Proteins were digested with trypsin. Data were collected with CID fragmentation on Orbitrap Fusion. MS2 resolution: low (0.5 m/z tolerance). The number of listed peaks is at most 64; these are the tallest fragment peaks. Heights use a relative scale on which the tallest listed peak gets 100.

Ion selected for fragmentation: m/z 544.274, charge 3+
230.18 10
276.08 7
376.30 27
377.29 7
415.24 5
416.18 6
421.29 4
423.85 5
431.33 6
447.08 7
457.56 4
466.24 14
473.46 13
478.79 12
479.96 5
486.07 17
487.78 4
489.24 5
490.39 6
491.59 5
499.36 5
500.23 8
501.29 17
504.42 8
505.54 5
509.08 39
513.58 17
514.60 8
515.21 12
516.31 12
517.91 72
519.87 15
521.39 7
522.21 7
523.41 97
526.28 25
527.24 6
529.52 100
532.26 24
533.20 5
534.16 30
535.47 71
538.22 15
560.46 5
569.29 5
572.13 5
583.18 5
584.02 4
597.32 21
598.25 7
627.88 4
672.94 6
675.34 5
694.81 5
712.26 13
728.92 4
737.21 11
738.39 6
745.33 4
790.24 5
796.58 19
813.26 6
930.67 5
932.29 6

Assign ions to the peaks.
y4 (515.21), y5 +C(+57.02) (675.34), y6 +D (790.24), y8^2 +PM(+15.99) (517.91), y9^2 +M (583.18), b2 +(+229.16)-VH (466.24), b3 +M (597.32), b5^2 +PM(+15.99) (421.29), b6^2 +D (478.79), b10^2 (728.92), a3 (569.29), p-18^3 (538.22), b3 isotope (598.25)

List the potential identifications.
(+229.16)-VHMPM(+15.99)DC(+57.02)INIR, near certain, 98%

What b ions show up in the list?
b2, b3, b5, b6 and b10.

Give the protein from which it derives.
Pleckstrin homology domain-containing family B member 2 (PLEKHB2, Q96CS7), residues 47 to 57.